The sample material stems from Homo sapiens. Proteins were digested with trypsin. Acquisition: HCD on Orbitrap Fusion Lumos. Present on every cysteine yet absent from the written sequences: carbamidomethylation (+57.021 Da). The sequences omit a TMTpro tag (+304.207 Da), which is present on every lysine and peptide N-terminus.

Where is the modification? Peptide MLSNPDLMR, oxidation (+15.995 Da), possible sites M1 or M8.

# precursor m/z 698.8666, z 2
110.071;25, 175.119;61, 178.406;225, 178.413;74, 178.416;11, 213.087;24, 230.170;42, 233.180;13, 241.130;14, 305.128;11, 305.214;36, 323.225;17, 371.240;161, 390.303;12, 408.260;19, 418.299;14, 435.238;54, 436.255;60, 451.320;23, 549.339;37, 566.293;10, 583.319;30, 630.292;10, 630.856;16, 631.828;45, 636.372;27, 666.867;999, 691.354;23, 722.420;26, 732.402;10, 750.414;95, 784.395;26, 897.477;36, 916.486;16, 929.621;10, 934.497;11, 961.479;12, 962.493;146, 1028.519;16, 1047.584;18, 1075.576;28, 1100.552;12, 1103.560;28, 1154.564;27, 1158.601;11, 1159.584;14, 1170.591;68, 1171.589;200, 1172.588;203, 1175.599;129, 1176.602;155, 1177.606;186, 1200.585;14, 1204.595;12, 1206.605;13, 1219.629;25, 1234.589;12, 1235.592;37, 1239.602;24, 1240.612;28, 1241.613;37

It sits on M8: MLSNPDLM(+15.99)R. A modification at M8 accounts for b1 at 436.255, b4 at 750.414 and b6 at 962.493, whereas one at M1 does not.

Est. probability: 99%
What each peak is:
175.12	y1
435.24	y3
961.48	y8
436.26	b1
549.34	b2
636.37	b3
750.41	b4
962.49	b6
1075.58	b7
305.13	y2-17
371.24	y3-64
583.32	y5-64
630.29	y5-17
784.40	y7-64
897.48	y8-64
732.40	b4-18
1204.60	b8-18
408.26	a1
722.42	a4
934.50	a6
1047.58	a7
666.87	p-64^2
305.21	intact tag